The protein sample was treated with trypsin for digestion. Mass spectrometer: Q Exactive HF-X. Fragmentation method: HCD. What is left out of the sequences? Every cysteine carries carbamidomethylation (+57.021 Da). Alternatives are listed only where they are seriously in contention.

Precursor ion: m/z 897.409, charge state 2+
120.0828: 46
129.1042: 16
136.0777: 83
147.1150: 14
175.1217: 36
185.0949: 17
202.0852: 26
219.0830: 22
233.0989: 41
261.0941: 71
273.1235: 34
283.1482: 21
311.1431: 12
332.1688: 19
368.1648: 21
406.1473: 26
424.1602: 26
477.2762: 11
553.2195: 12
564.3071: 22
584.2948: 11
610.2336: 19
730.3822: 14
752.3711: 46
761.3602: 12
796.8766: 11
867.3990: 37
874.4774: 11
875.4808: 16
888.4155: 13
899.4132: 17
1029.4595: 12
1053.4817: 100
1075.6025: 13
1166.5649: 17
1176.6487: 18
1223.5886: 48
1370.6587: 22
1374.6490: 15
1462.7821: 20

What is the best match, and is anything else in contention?
1. EMYFGIWDGMSSTAAK 99%

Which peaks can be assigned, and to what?
147.1150 [y1] | 477.2762 [y5] | 564.3071 [y6] | 752.3711 [y8] | 867.3990 [y9] | 1053.4817 [y10] | 1166.5649 [y11] | 1223.5886 [y12] | 1370.6587 [y13] | 261.0941 [b2] | 424.1602 [b3] | 129.1042 [y1-H2O] | 406.1473 [b3-H2O] | 553.2195 [b4-H2O] | 233.0989 [a2] | 219.0830 [internal MS] | 283.1482 [internal YF-CO] | 311.1431 [internal YF] | 368.1648 [internal YFG] | 120.0828 [Imm-F] | 136.0777 [Imm-Y]

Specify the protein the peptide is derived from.
Putative phosphoglycerate mutase (BTBSAS_60053, A0A2X0Q2N4, Brochothrix thermosphacta), residues 86 to 101; it is shared, with other genes numbering 1.

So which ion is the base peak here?
It is y10 at m/z 1053.4817: the last 10 residues (WDGMSSTAAK), charge 1+.

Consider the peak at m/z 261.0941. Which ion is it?
Ion b2 is the peak at m/z 261.0941: the first 2 residues (EM), charge 1+.

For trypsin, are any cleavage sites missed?
None present.